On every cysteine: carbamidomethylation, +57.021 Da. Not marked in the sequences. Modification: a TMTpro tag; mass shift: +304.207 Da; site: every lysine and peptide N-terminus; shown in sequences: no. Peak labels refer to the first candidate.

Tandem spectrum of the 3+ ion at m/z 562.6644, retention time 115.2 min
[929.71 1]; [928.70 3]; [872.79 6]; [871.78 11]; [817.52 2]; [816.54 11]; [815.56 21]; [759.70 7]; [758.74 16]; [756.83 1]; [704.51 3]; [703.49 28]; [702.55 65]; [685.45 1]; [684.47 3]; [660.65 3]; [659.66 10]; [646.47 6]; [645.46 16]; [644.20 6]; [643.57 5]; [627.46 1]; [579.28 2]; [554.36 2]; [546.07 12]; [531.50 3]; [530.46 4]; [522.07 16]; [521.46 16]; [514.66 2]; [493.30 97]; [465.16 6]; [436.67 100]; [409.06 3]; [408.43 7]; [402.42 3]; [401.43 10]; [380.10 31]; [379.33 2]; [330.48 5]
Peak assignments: 401.43 y3 +PER | 530.46 y4 +E | 645.46 y5 +D | 702.55 y6 +G | 815.56 y7 +I | 408.43 y7^2+ | 928.70 y8 +L | 465.16 y8^2+ | 514.66 y9^2+ +V | 659.66 b3 +LIQ | 758.74 b4 +V | 380.10 b4^2+ | 871.78 b5 +L | 436.67 b5^2+ | 493.30 b6^2+ +I | 521.46 b7^2+ +G | 579.28 b8^2+ +D | 643.57 b9^2+ +E | 684.47 y6-18 | 402.42 y3 13C | 646.47 y5 13C | 660.65 b3 13C | 685.45 y6-18 13C | 703.49 y6 13C | 759.70 b4 13C | 816.54 y7 13C | 872.79 b5 13C | 929.71 y8 13C
Leading candidate: LIQVLIGDEPER
Match confidence: 99%
Mods: only the fixed ones
Calculated monoisotopic mass: 1684.9684 Da
Error: +1.7 ppm
Matched intensity: 89%
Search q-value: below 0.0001
Order not fixed by the main ion series: L1-Q3, P10-R12

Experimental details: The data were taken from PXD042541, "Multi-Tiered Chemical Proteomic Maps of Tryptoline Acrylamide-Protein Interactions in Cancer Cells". Organism(s): Homo sapiens. Recorded for this sample: strain: Ramos; material: cells. Protein digestion was performed with trypsin. Fragmentation used: CID. Expect fragment mass errors of up to 0.5 m/z.